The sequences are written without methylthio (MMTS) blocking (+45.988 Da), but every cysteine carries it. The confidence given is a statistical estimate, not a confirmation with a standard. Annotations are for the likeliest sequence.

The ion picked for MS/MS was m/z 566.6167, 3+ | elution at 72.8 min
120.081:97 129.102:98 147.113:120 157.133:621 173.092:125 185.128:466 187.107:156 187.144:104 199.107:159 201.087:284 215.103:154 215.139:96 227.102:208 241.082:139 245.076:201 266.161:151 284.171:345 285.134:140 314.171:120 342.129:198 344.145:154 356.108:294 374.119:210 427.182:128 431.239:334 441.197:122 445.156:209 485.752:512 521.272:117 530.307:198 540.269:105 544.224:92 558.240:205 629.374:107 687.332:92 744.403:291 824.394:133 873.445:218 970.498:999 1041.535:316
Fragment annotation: 120.081 -> F immonium, 129.102 -> y1-H2O, 147.113 -> y1, 157.133 -> a2, 173.092 -> int. AE-CO, 185.128 -> b2, 187.107 -> int. DV-CO, 199.107 -> int. PE-CO, 201.087 -> int. AE, 215.103 -> int. DV, 227.102 -> int. PE, 245.076 -> int. ED, 266.161 -> y2-H2O, 284.171 -> y2, 285.134 -> int. FH, 314.171 -> b3, 342.129 -> int. PED, 344.145 -> int. EDV, 356.108 -> int. EED-H2O, 374.119 -> int. EED, 431.239 -> y3, 441.197 -> int. PEDV, 445.156 -> int. AEED, 485.752 -> y8²⁺, 521.272 -> y9²⁺, 530.307 -> y4, 540.269 -> int. PEDVV, 558.240 -> b5, 629.374 -> y5, 687.332 -> int. PEDVVF, 744.403 -> y6, 873.445 -> y7, 970.498 -> y8, 1041.535 -> y9
Suggested sequence: LAEEDVAPEDVVFHK 99%
Mods: none
Matched intensity: 92%
Backbone bonds with an ion: 12 of 14
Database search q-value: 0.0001
Precursor neutral mass: 1696.828 Da
Stretches of unproven order: L1-A2, E4-D5

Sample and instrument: Taxonomy: Marchantia polymorpha. Proteolytic enzyme: trypsin. For these measurements the instrument was Orbitrap Exploris 480 and fragmentation was done by HCD.